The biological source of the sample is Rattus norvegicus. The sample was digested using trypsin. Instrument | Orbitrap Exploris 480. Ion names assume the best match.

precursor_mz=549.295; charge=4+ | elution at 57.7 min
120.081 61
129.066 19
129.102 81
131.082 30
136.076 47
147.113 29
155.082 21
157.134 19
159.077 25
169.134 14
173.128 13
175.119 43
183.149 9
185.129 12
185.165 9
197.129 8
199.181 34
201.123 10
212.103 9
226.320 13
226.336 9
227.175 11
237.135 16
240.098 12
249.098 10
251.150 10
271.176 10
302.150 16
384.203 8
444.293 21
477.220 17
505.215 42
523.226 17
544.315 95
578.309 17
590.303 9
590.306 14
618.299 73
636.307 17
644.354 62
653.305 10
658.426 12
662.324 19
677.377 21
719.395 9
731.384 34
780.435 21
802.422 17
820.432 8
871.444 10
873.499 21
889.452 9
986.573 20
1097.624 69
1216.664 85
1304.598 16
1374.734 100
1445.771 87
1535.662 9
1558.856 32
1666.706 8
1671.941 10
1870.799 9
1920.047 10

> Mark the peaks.
- int. AS-CO, 131.08
- int. LA-CO, 157.13
- int. AS, 159.08
- y1, 175.12
- int. LA, 185.13
- int. LL-CO, 199.18
- int. LL, 227.18
- b2-H2O, 240.10
- int. HL, 251.15
- y2-NH3, 271.18
- y4, 444.29
- b4-H2O, 505.22
- b4, 523.23
- y10++, 544.32
- b5-H2O, 618.30
- b5, 636.31
- y12++, 644.35
- y6, 658.43
- b6-H2O, 731.38
- b7-H2O, 802.42
- b7, 820.43
- b8-H2O, 889.45
- y9, 986.57
- y11, 1216.66
- y13, 1374.73
- y14, 1445.77
- y15, 1558.86
- y16, 1671.94

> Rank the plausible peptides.
EQQHLLASAETGRDLTGVLR (high)

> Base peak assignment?
m/z 1374.734: y13, the last 13 residues (SAETGRDLTGVLR), charge 1+.

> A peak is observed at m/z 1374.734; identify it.
The ion at m/z 1374.734 is y13, corresponding to the last 13 residues (SAETGRDLTGVLR), charge 1+.

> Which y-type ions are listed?
y1, y4, y6, y9, y10, y11, y12, y13, y14, y15 and y16.

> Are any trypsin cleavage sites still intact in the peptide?
Missed cleavages: 1; C-terminal to R13.